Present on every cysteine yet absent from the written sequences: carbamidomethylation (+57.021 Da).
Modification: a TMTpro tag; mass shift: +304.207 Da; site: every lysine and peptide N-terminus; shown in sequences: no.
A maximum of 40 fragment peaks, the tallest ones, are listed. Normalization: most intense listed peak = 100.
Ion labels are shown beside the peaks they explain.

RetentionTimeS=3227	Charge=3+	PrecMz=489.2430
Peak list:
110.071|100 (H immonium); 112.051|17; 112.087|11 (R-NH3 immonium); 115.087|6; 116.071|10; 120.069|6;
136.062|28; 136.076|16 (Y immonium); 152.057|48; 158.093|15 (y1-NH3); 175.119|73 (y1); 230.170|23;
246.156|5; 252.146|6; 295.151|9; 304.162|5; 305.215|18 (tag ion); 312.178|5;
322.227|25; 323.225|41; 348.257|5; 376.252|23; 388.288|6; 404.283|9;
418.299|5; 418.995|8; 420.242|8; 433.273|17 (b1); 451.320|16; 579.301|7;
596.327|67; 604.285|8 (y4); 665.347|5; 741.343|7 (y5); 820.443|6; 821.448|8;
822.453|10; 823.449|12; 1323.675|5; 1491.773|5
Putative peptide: QYEHDQWR
Confidence in the match: high, 99%
Other contenders: nothing close
Mods: only the fixed ones
Calculated mass: 1464.7071 Da
Precursor error: +0.1 ppm
Explained intensity: 38%
Organism: Homo sapiens
Precursor neutral mass: 1464.707 Da
Stretches of unproven order: Y2-E3, D5-W7

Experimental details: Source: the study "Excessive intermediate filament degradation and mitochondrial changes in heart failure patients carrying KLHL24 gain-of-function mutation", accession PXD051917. The biological material was derived from Homo sapiens. Protease used: trypsin. The instrument in this experiment was Orbitrap Exploris 480; ions were fragmented by HCD.